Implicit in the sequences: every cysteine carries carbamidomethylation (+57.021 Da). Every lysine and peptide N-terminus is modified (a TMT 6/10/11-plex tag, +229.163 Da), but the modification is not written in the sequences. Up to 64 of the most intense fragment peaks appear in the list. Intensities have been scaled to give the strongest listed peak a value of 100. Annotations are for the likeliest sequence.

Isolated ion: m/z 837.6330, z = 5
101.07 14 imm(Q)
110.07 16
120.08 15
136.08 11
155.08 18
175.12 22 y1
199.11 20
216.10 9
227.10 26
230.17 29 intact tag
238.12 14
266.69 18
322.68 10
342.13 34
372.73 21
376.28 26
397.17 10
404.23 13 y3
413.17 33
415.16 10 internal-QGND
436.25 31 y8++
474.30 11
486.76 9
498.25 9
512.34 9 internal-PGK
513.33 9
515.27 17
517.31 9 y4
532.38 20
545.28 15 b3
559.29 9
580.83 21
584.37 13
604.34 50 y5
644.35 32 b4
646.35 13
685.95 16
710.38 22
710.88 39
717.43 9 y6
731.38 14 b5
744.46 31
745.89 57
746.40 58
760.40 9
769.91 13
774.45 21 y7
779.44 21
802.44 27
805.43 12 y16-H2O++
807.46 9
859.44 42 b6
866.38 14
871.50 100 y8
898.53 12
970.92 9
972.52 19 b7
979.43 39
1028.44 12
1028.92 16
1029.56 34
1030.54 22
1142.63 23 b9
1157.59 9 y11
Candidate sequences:
  EEGVSQLGLGTPSAPES[+79.9663]PGKPVSGVQGNDPGISLTQR (very low, 30%)
  EEGVSQLGLGTPSAPESPGKPVS[+79.9663]GVQGNDPGISLTQR (very low, 30%)
  EEGVSQLGLGT[+79.9663]PSAPESPGKPVSGVQGNDPGISLTQR (very low, 25%)
  EEGVSQLGLGTPS[+79.9663]APESPGKPVSGVQGNDPGISLTQR (very low, 5%)
The doubt is over which residue is modified.
Source protein: Tankyrase 1 binding protein 1 (Tnks1bp1, D3ZF26)
Protein positions: 517-553

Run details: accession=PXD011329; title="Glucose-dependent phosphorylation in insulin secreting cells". Sample source (organism): Rattus norvegicus. The sample: strain: INS-1E; material: cell lysate; medium: Krebs-Ringer bicarbonate HEPES buffer; extract: TiO2 phosphopeptide-enriched; multiplexed conditions: high glucose 16.7 mM and low glucose 2.5 mM at 5, 30 and 60 min. The peptides result from digestion with trypsin. Spectrometer: LTQ Orbitrap Elite.